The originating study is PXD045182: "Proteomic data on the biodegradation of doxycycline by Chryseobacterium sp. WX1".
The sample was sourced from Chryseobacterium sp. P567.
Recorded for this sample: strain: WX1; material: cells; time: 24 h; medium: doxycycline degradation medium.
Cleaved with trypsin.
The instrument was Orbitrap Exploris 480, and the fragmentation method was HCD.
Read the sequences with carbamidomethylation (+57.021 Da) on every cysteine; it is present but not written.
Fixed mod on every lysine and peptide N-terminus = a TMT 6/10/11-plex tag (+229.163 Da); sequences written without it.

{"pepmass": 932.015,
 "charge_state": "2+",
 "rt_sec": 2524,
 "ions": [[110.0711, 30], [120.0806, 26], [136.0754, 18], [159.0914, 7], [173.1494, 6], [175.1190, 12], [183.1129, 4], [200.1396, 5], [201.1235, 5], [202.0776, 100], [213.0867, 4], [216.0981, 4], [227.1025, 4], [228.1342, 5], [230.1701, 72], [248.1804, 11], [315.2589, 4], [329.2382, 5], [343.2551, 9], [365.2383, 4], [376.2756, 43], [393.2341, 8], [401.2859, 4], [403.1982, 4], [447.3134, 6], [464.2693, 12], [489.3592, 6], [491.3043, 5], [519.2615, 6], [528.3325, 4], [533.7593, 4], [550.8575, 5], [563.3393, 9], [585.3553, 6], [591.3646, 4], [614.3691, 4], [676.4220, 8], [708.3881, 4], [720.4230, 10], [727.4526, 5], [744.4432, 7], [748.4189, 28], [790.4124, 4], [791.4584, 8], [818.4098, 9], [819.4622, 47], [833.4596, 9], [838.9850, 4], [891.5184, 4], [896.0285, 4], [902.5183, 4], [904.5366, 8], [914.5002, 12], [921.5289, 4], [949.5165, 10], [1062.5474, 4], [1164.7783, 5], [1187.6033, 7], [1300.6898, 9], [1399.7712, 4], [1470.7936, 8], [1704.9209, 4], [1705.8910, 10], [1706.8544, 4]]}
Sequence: YAVLGSEPWTEIIR
Chance of being right: 65%
Also possible: YAVLGSEPWTELIR (prob. 35%)
I/L variants: identical fragment masses.
Matched peaks for the first candidate:
imm(Y): 136.0754
imm(W): 159.0914
y1: 175.1190
tag ion: 230.1701
a1: 365.2383
b1: 393.2341
y3: 401.2859
b2: 464.2693
b3: 563.3393
b4: 676.4220
y7: 914.5002
a7: 921.5289
b7: 949.5165
y10: 1187.6033
y11: 1300.6898
y13: 1470.7936